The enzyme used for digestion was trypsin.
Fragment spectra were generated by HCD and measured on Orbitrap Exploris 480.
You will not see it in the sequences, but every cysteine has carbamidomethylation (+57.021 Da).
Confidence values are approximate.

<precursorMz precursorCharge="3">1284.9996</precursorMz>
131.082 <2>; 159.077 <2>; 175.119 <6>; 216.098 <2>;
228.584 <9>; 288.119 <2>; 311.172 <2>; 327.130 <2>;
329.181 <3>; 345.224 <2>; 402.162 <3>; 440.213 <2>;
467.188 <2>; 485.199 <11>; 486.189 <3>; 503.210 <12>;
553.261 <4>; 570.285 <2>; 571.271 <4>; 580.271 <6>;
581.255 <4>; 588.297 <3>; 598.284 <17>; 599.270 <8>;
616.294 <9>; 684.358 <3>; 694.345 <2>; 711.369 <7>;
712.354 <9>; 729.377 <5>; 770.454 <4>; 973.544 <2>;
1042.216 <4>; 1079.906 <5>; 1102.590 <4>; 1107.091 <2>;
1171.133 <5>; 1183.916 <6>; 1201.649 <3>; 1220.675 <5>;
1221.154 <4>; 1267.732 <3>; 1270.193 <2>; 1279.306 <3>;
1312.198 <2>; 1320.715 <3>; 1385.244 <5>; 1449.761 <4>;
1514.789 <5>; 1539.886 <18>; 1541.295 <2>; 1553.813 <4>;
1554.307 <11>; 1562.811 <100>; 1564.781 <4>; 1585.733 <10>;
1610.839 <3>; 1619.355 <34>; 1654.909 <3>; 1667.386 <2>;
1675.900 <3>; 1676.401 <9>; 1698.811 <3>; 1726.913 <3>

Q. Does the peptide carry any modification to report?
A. The answer is no.

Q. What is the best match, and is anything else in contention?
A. SAENTILPEEETVVQNTSAGKDPLKVENSQVTVAVR
Confidence: 99%
Other possibilities: none in contention

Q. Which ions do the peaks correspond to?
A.
| m/z | ion |
|---|---|
| 131.08 | a2 |
| 159.08 | b2 |
| 175.12 | y1 |
| 216.10 | internal NT |
| 288.12 | b3 |
| 311.17 | internal NTI-H2O |
| 329.18 | internal NTI |
| 345.22 | y3 |
| 402.16 | b4 |
| 485.20 | b5-H2O |
| 486.19 | b5-NH3 |
| 503.21 | b5 |
| 588.30 | a6 |
| 598.28 | b6-H2O |
| 599.27 | b6-NH3 |
| 616.29 | b6 |
| 711.37 | b7-H2O |
| 712.35 | b7-NH3 |
| 729.38 | b7 |
| 770.45 | y14 2+ |
| 973.54 | y9 |
| 1102.59 | y10 |
| 1107.09 | y21 2+ |
| 1171.13 | y22 2+ |
| 1201.65 | y11 |
| 1220.68 | y23 2+ |
| 1270.19 | y24 2+ |
| 1312.20 | y25-NH3 2+ |
| 1320.72 | y25 2+ |
| 1385.24 | y26 2+ |
| 1449.76 | y27 2+ |
| 1539.89 | y14 |
| 1553.81 | y29-H2O 2+ |
| 1554.31 | y29-NH3 2+ |
| 1562.81 | y29 2+ |
| 1610.84 | y30-NH3 2+ |
| 1619.36 | y30 2+ |
| 1654.91 | y15 |
| 1667.39 | y31-NH3 2+ |
| 1675.90 | y31 2+ |
| 1676.40 | y31 2+ iso1 |

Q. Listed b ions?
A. b2, b3, b4, b5, b6 and b7.